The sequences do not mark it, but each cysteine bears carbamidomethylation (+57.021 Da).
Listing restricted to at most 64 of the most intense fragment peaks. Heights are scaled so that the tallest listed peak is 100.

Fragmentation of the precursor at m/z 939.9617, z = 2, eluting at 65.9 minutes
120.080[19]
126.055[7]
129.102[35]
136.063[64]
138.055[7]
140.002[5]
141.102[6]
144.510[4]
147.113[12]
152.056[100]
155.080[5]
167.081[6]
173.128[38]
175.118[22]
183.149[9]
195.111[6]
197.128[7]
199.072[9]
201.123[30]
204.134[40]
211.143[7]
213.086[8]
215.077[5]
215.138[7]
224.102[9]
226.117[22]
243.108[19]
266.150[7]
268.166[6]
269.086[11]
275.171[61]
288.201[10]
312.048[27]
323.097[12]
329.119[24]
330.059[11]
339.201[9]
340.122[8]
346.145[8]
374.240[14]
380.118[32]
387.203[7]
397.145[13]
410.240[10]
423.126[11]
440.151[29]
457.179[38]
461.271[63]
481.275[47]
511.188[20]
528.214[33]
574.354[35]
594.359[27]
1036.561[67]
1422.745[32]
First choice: [+43.0058]-GNNQADTVDFSIISVAGK
Conf.: 85%
Alternatives: none close
Modified residues: carbamylation on the N-terminus; Calculated monoisotopic mass: 1877.9119 Da; Mass error: -1.6 ppm; Bonds covered: 11 of 17; Protein's organism: Homo sapiens; Order taken from the database: G1-N2, D6-V8, D9-I12
Fragment assignments: 120.080 [Imm-F], 129.102 [y1-18], 147.113 [y1], 173.128 [int. TV-28], 201.123 [int. TV], 204.134 [y2], 215.077 [b2], 243.108 [int. NQ], 275.171 [y3], 329.119 [b3], 374.240 [y4], 440.151 [b4-17], 457.179 [b4], 461.271 [y5], 511.188 [b5-17], 528.214 [b5], 574.354 [y6], 1036.561 [y10], 1422.745 [y14]

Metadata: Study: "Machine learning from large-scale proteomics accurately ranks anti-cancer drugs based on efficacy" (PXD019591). Species of origin: Homo sapiens. Experimental condition: material: cancer cell line. Enzymatic digestion was performed using trypsin. The mass spectrometer used for acquisition was Q Exactive Plus.